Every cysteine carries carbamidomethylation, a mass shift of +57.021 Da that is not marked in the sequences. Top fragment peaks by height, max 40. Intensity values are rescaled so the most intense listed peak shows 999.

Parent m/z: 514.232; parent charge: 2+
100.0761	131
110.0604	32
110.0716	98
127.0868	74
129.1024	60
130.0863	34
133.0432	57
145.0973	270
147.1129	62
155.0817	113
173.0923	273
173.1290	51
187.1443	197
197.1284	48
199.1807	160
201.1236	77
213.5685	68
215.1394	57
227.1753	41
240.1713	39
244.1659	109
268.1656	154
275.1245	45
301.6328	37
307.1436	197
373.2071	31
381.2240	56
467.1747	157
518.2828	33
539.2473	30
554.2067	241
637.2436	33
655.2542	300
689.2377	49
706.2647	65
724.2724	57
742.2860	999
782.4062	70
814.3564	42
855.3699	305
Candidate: ATISTSCCK
Certainty: 0.99
PTMs: only the fixed ones; Monoisotopic mass: 1026.4474 Da; Bond coverage: 7 of 8; Protein match: Uncharacterized protein LOC108697054 (LOC108697054, A0A1L8FNW9); Protein's organism: Xenopus laevis
Fragment ions:
y1-H2O: 129.1024
y1-NH3: 130.0863
imm C(cam): 133.0432
a2: 145.0973
y1: 147.1129
b2-H2O: 155.0817
b2: 173.0923
int IS-CO: 173.1290
int TI-CO: 187.1443
int TI-H2O: 197.1284
int IS: 201.1236
int TI: 215.1394
b3-H2O: 268.1656
y2: 307.1436
b4: 373.2071
y3: 467.1747
y4: 554.2067
y5-H2O: 637.2436
y5: 655.2542
y6-H2O: 724.2724
y6: 742.2860
y7: 855.3699

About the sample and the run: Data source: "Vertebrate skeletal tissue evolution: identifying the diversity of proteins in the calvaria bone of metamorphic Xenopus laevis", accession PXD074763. Taxon: Xenopus laevis. Experimental condition: material: calvaria bone (frontoparietal); time: stage NF60 (metamorphic tadpole). Protease: trypsin. Note that the data were acquired on Q Exactive HF-X with HCD fragmentation.